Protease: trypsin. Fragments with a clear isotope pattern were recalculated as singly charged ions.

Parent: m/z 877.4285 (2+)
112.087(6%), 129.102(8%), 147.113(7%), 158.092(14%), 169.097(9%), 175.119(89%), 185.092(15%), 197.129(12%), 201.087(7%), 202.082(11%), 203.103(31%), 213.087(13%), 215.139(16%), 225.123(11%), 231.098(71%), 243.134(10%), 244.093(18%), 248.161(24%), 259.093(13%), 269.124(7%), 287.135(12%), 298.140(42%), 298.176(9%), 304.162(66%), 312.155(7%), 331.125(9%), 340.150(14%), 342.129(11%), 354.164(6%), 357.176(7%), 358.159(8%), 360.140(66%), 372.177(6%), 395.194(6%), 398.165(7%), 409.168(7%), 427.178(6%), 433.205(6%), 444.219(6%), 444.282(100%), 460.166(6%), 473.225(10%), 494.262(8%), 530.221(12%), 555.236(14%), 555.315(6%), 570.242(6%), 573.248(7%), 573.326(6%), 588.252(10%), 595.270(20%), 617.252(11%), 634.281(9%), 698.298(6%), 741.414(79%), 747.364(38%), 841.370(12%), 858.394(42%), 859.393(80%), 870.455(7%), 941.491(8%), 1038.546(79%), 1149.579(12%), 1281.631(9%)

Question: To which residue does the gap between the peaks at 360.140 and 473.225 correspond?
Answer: Measured gap 113.085 versus residue mass 113.084: a match to leucine or isoleucine (L/I).

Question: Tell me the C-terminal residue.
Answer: That is lysine (K).

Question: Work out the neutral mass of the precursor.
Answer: Computed: 1752.842 Da. Method: (m/z − 1.00728) × 2.

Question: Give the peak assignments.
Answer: 147.113 [y1 +K] | 248.161 [y2 +T] | 444.282 [y4 +PV] | 573.326 [y5 +E] | 741.414 [y7 +PA] | 870.455 [y8 +E] | 941.491 [y9 +A] | 1038.546 [y10 +P] | 1281.631 [y12 +DQ] | 231.098 [b2 +TE] | 360.140 [b3 +E] | 473.225 [b4 +L] | 588.252 [b5 +D] | 129.102 [y1-H2O] | 555.315 [y5-H2O] | 1149.579 [y11-NH3] | 213.087 [b2-H2O] | 342.129 [b3-H2O] | 570.242 [b5-H2O] | 698.298 [b6-H2O] | 203.103 [a2] | 169.097 [int. PA] | 197.129 [int. PV] | 201.087 [int. AE] | 215.139 [int. EL-CO] | 225.123 [int. EL-H2O] | 243.134 [int. EL] | 244.093 [int. DQ] | 259.093 [int. EE] | 298.140 [int. PAE] | 298.176 [int. PVT] | 340.150 [int. ELD-H2O] | 354.164 [int. EEL-H2O] | 357.176 [int. LDQ] | 358.159 [int. ELD] | 372.177 [int. EEL] | 395.194 [int. PAEP] | 494.262 [int. PAEPV] | 595.270 [int. PAEPAE]

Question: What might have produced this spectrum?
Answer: {"TEELDQPAEPAEPVTK": "99%"}

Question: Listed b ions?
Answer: b2, b3, b4 and b5.

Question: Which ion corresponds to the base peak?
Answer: m/z 444.282 = y4; the last 4 residues (PVTK), charge 1+.

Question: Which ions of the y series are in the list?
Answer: y1, y2, y4, y5, y7, y8, y9, y10 and y12.